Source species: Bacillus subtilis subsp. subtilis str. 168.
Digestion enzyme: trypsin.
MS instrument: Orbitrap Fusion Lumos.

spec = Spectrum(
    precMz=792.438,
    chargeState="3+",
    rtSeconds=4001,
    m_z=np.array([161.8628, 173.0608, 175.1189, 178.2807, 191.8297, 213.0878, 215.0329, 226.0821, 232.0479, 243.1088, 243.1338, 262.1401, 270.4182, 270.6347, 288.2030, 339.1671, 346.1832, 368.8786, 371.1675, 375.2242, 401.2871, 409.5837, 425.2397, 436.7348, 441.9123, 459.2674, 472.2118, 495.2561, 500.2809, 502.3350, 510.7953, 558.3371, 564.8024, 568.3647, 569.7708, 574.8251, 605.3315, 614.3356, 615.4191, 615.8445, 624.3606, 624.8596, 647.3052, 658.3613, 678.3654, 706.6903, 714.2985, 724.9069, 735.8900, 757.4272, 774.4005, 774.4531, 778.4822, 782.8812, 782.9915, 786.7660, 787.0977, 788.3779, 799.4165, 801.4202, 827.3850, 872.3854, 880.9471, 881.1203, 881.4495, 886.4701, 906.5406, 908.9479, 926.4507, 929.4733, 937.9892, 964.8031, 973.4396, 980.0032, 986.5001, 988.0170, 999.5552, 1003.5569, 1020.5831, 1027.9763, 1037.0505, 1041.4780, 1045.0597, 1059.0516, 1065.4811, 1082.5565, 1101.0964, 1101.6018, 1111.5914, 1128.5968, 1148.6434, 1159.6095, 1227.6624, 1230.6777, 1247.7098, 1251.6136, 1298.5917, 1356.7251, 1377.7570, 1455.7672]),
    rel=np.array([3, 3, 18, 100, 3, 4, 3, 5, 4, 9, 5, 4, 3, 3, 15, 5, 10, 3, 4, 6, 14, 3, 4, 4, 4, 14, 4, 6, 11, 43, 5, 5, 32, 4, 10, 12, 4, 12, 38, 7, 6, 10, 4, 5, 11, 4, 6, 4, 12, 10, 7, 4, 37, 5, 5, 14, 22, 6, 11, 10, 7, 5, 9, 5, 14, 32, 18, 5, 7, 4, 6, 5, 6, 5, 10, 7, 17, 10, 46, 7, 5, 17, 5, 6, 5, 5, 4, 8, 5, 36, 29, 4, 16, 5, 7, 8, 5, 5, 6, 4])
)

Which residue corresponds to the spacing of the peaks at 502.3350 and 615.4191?
The two peaks differ by 113.0841; this matches leucine or isoleucine (L/I), residue mass 113.0841.

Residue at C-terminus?
Arginine (R)

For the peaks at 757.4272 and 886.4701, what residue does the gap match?
The distance between the peaks is 129.0429, which fits the residue mass of glutamate (E), 129.0426.

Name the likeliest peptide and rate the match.
- KLPM(+15.99)ATVEIEVQNQYLTIIR: 0.99

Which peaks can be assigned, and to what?
175.1189 [y1] | 243.1088 [int QN] | 243.1338 [int EI] | 288.2030 [y2] | 371.1675 [int QNQ] | 401.2871 [y3] | 500.2809 [b9^2] | 502.3350 [y4] | 510.7953 [y8^2] | 564.8024 [b10^2] | 574.8251 [y9^2] | 605.3315 [b11-H2O^2] | 614.3356 [b11^2] | 615.4191 [y5] | 615.8445 [y10-NH3^2] | 624.3606 [y10^2] | 658.3613 [b6] | 678.3654 [b12^2] | 757.4272 [b7] | 778.4822 [y6] | 786.7660 [precursor-NH3^3] | 787.0977 [precursor-NH3^3 M+1] | 799.4165 [b14^2] | 880.9471 [b15^2] | 881.4495 [b15^2 M+1] | 886.4701 [b8] | 906.5406 [y7] | 988.0170 [b17^2] | 999.5552 [b9] | 1003.5569 [y8-NH3] | 1020.5831 [y8] | 1059.0516 [y18-NH3^2] | 1101.0964 [b19^2] | 1101.6018 [b19^2 M+1] | 1128.5968 [b10] | 1148.6434 [y9] | 1227.6624 [b11] | 1230.6777 [y10-NH3] | 1247.7098 [y10]

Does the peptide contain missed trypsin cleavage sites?
No cut occurred after K1, so the count is 1.

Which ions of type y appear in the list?
y1, y2, y3, y4, y5, y6, y7, y8, y9 and y10.

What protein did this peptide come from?
Beta sliding clamp (dnaN, P05649), residues 88 to 107.

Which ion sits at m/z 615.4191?
The ion observed at m/z 615.4191 is y5. It represents the last 5 residues (LTIIR), charge 1+.